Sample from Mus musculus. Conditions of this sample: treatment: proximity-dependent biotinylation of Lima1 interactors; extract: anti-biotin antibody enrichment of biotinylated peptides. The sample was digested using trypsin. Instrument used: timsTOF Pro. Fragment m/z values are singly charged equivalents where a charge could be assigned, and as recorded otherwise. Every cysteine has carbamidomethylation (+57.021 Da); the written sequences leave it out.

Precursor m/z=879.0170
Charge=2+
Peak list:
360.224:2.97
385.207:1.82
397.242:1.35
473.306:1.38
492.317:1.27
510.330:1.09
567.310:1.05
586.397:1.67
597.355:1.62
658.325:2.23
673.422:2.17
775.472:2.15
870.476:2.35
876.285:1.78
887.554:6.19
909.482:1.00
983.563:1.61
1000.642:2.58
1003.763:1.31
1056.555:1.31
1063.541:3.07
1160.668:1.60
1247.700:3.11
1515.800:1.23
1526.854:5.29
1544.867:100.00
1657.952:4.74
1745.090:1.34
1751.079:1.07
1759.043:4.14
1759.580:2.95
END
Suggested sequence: VLPSLSCILTSLIVNK
Assignment confidence: near certain
Calculated mass: 1756.0168 Da; Intensity explained: 87%; Bonds covered: 12 of 15; Source protein: FIGNL1-interacting regulator of recombination and mitosis (Firrm, Q3TQQ9)
Fragment annotation: 360.224: y3, 473.306: y4, 586.397: y5, 673.422: y6, 887.554: y8, 1000.642: y9, 1160.668: y10, 1247.700: y11, 1544.867: y14, 1657.952: y15, 397.242: b4, 510.330: b5, 597.355: b6, 870.476: b8, 983.563: b9, 1526.854: y14-H2O, 492.317: b5-H2O, 385.207: internal PSLS, 658.325: internal PSLSCI